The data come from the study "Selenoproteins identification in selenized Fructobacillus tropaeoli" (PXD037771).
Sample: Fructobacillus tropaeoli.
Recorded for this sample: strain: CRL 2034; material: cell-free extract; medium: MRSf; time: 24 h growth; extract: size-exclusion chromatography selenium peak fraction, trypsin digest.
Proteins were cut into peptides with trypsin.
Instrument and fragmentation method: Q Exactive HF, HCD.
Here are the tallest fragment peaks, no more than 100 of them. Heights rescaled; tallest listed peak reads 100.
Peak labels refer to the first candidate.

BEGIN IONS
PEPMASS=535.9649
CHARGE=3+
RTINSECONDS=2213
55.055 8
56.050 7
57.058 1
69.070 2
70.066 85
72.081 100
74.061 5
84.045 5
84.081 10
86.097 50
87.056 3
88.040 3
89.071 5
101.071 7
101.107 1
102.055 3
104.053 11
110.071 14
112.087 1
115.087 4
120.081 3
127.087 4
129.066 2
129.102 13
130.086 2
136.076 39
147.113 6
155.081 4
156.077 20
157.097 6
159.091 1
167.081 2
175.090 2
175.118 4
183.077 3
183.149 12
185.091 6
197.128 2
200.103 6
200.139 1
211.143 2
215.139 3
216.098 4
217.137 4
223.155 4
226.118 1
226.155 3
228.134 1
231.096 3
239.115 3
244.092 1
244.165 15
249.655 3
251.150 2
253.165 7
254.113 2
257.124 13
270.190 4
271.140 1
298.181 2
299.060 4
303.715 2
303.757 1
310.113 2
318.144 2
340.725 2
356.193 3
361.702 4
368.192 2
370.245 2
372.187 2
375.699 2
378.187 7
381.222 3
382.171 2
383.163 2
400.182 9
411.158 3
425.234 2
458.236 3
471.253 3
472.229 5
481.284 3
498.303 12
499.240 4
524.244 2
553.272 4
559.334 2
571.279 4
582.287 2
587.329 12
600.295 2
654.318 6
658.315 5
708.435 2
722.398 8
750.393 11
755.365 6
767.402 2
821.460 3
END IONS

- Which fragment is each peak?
  147.113 -> y1; 74.061 -> y1²⁺; 244.165 -> y2; 381.222 -> y3; 553.272 -> y5; 654.318 -> y6; 767.402 -> y7; 200.139 -> b2; 370.245 -> b4; 498.303 -> b5; 249.655 -> b5²⁺; 298.181 -> b6²⁺; 708.435 -> b7; 129.102 -> y1-H2O; 130.086 -> y1-NH3; 226.155 -> y2-H2O; 120.081 -> b3-H2O²⁺; 101.107 -> a1; 310.113 -> int(GDH); 70.066 -> imm. P; 84.045 -> imm. Q-NH3; 84.081 -> imm. K-NH3; 86.097 -> imm. L/I; 88.040 -> imm. D; 101.071 -> imm. Q; 104.053 -> imm. M; 110.071 -> imm. H

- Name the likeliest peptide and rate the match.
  {"KAGIQPIMITGDHPK": "99%"}

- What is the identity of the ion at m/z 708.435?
  Assignment for m/z 708.435: b7, i.e. the first 7 residues (KAGIQPI), charge 1+.